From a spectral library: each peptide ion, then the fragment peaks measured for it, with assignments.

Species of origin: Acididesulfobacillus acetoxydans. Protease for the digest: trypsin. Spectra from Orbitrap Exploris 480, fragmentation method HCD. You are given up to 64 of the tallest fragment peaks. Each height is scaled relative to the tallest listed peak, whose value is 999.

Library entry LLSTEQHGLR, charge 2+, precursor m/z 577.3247
103.054; 30 | 103.166; 21 | 104.053; 23 | 110.072; 34 "immonium H" | 127.562; 16 | 129.103; 80 |
136.076; 21 | 147.112; 16 | 157.910; 15 | 159.114; 32 | 175.120; 130 "y1" | 189.087; 27 "int(ST)" |
199.182; 491 "a2" | 201.123; 18 "int(LS)" | 215.139; 18 | 227.177; 186 "b2" | 244.093; 19 | 288.117; 15 |
296.197; 22 "b3-H2O" | 300.118; 30 | 314.210; 37 "b3" | 345.226; 95 "y3" | 370.200; 22 "y6(2+)" | 415.060; 17 |
420.722; 99 "y7(2+)" | 425.714; 19 | 427.175; 16 | 428.174; 25 | 446.228; 24 | 455.231; 69 "y8-H2O(2+)" |
462.208; 18 | 464.161; 29 | 464.238; 388 "y8(2+)" | 482.286; 143 "y4" | 501.237; 19 | 511.772; 33 "y9-H2O(2+)" |
520.781; 208 "y9(2+)" | 541.211; 39 | 555.770; 28 | 559.215; 45 | 559.311; 26 | 559.802; 32 |
560.279; 34 | 568.316; 72 "p-H2O(2+)" | 568.812; 89 "p-NH3(2+)" | 569.264; 44 | 571.291; 22 | 610.344; 162 "y5" |
739.391; 157 "y6" | 760.338; 18 | 823.406; 23 "y7-NH3" | 839.367; 24 | 840.434; 173 "y7" | 891.435; 43 |
909.462; 44 "y8-H2O" | 910.440; 56 "y8-NH3" | 923.406; 39 | 927.469; 999 "y8" | 952.462; 25 | 968.400; 25 |
980.442; 49 | 998.443; 21 | 1024.463; 36 | 1040.551; 110 "y9"
How sure: firm